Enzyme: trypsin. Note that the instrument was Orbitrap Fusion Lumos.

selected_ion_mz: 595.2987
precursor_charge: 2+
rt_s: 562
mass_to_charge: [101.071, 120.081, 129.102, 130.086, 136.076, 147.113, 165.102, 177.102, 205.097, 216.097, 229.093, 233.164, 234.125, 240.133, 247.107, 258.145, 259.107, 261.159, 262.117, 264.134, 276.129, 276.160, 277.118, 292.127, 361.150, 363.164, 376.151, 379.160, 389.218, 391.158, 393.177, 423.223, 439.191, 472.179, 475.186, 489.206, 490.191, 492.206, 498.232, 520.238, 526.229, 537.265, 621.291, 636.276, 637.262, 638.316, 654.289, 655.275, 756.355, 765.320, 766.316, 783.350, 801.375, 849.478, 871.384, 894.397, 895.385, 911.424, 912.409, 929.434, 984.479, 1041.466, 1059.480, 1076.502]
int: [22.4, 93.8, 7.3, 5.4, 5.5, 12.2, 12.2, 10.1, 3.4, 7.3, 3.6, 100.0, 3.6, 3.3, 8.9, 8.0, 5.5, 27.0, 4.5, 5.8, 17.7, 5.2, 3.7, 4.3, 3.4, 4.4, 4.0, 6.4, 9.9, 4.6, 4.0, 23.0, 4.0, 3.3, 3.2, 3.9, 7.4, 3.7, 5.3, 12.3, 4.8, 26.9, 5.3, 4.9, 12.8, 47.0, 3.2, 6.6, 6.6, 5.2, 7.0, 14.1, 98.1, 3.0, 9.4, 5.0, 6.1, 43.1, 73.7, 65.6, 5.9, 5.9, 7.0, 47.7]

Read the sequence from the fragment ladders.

Precursor neutral mass is 1188.583 Da (m/z 595.2987, charge state 2+).

y fragments, read from the C-terminus, starting with one water and one proton (19.018):
y1 147.113: +128.095 = K
y3 423.223: +276.110 = a gap that fits E + F (order open)
y4 537.265: +114.042 = N
y5 638.316: +101.051 = T
y6 801.375: +163.059 = Y
y7 929.434: +128.059 = Q
y8 1076.502: +147.068 = F
From the final y ion to the whole peptide (MH+): 113.09 = L/I

b series (read from the N-terminus; start 1.007, a proton):
b2 261.159: +260.152 = a gap that fits F + L/I (order open)
b3 389.218: +128.059 = Q

Result: LFQYTN<276.110>K, incomplete where a mass is shown. L = Leu or Ile.

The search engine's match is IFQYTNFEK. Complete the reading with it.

FE weighs 276.111, for the gap of 276.110.
Its calculated mass is 1188.582 Da, and the precursor gives 1188.583.

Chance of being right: 99%
Peak annotations:
147.113  y1
423.223  y3
537.265  y4
638.316  y5
801.375  y6
929.434  y7
1076.502  y8
261.159  b2
389.218  b3
129.102  y1-H2O
130.086  y1-NH3
258.145  y2-H2O
520.238  y4-NH3
621.291  y5-NH3
911.424  y7-H2O
912.409  y7-NH3
1059.480  y8-NH3
233.164  a2
216.097  internal TN
234.125  internal NF-CO
259.107  internal FE-H2O
262.117  internal NF
264.134  internal QY-CO
277.118  internal FE
292.127  internal QY
361.150  internal YTN-H2O
363.164  internal TNF
379.160  internal YTN
391.158  internal NFE
393.177  internal QYT
492.206  internal TNFE
526.229  internal YTNF
101.071  Q immonium
120.081  F immonium
136.076  Y immonium